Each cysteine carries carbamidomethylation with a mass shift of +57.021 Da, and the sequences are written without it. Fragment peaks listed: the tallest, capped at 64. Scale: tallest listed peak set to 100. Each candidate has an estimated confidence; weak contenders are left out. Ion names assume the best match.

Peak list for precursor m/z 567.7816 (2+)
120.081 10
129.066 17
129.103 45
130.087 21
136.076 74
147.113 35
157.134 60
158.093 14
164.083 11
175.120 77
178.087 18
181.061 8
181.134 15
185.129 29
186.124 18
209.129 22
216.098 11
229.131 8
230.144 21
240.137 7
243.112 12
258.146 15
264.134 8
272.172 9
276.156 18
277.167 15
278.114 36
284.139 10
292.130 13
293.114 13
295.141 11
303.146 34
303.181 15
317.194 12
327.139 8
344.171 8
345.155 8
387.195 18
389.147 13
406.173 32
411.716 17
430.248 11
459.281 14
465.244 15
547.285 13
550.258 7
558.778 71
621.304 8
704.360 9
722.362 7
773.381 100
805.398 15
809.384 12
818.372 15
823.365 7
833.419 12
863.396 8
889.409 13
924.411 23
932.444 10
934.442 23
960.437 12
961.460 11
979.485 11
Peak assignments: Y immonium at 136.076 | y1-NH3+ at 158.093 | y1+ at 175.120 | a1+ at 178.087 | y2-NH3+ at 229.131 | y3+ at 317.194 | b2-H2O+ at 344.171 | b2-NH3+ at 345.155 | y7++ at 387.195 | y8++ at 465.244 | y5+ at 547.285 | prec-H2O++ at 558.778 | y7+ at 773.381 | b6+ at 818.372 | b7+ at 889.409 | a8+ at 932.444 | b8+ at 960.437
Match: (+42.01)-YRPETEAAR 80%

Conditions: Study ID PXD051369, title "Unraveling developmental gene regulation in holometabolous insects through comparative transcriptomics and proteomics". Sampled organism(s): Bombyx mori. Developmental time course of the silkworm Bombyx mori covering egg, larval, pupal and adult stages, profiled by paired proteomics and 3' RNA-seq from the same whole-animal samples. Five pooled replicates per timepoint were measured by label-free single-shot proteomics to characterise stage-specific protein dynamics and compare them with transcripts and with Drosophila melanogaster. Peptides were produced with trypsin as the protease. Which instrument and fragmentation? Orbitrap Exploris 480 and HCD.